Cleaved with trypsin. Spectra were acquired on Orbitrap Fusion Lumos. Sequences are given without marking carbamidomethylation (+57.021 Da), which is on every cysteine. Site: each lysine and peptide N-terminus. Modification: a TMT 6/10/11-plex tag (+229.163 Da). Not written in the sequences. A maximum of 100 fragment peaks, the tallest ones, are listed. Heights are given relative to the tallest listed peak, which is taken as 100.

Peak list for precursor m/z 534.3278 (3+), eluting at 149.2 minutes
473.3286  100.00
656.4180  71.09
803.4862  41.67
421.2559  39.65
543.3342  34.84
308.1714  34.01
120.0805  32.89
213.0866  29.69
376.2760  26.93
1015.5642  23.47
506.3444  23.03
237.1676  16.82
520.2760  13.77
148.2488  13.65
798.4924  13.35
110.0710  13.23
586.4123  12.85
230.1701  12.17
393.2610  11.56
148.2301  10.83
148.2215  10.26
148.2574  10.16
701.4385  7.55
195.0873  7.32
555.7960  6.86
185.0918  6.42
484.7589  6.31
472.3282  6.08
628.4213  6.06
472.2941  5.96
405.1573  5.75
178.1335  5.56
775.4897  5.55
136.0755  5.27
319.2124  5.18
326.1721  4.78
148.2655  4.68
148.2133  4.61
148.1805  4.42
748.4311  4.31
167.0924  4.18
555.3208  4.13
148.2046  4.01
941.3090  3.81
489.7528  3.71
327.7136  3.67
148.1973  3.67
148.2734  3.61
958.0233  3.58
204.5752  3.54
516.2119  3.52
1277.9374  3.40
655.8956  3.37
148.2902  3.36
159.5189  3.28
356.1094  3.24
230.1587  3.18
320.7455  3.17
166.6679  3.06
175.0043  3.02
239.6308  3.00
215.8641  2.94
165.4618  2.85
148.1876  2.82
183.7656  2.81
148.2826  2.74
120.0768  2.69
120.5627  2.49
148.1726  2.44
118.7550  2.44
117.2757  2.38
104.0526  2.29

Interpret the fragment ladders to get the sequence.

Precursor (3+) at m/z 534.3278: neutral mass 1599.962 Da.

y ions read from the C-terminal end; the starting point is water plus a proton (19.018):
y1 376.2760: +357.2582 = K(+229.16)
y2 473.3286: +97.0526 = P
y3 586.4123: +113.0837 = L/I
y4 701.4385: +115.0262 = D
y5 798.4924: +97.0539 = P
MH+ - last y ion: 802.48 = a gap of unknown composition

The b ladder begins at 1.007 (a proton) and is read from the N-terminus:
b2 472.2941: +471.2868 = a gap consistent with E + L/I, after taking off the terminal +229.16
b3 543.3342: +71.0401 = A
b4 656.4180: +113.0838 = L/I
b5 803.4862: +147.0682 = F
b7 1015.5642: +212.0780 = a gap consistent with D + P
(MH+ - H2O) less the final b ion: 567.39 = a gap of unknown composition

That gives [471.2868]ALFPDLPK; these steps do not settle the rest. L is written for L/I.

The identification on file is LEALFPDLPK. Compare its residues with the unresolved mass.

471.2868 Da is [+229.1629]-LE, whose residues add up to 471.290.
Total: 1599.964 Da calculated, 1599.962 Da from the precursor.

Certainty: secure, 99%
Peak labels:
y2: 473.3286
b4: 656.4180
b5: 803.4862
b3: 543.3342
imm F: 120.0805
internal PD: 213.0866
y1: 376.2760
b7: 1015.5642
y2^2+: 237.1676
y5: 798.4924
y3: 586.4123
intact tag: 230.1701
y4: 701.4385
internal PD-CO: 185.0918
a4: 628.4213
b2: 472.2941
a5: 775.4897
internal PDL: 326.1721